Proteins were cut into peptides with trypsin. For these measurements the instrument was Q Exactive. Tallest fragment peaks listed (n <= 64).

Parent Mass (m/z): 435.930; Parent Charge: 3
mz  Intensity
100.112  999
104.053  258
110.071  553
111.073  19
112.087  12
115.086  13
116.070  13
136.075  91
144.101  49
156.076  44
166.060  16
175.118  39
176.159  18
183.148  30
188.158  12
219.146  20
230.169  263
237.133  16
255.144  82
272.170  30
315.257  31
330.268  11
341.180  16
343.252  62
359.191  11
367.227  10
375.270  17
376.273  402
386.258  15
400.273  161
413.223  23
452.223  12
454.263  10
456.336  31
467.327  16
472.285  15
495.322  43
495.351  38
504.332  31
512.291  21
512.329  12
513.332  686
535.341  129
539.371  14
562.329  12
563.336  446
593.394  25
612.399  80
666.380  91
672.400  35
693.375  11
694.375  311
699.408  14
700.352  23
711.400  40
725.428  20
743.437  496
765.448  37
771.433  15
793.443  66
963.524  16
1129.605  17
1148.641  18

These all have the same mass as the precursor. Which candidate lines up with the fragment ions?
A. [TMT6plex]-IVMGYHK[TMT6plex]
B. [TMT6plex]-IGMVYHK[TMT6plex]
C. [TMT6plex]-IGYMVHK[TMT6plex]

[TMT6plex]-IGYMVHK[TMT6plex], labeled C.

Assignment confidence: 99%
Interpreted peaks: y1 376.27 | y2 513.33 | y3 612.40 | y4 743.44 | y6 963.52 | b1 343.25 | b2 400.27 | b3 563.34 | b4 694.38 | b5 793.44 | y2-H2O 495.32 | y4-H2O 725.43 | a1 315.26 | a3 535.34 | a4 666.38 | a5 765.45 | internal-VH 237.13 | imm M 104.05 | imm H 110.07 | imm Y 136.08 | cleaved tag 230.17 | imm H isotope 111.07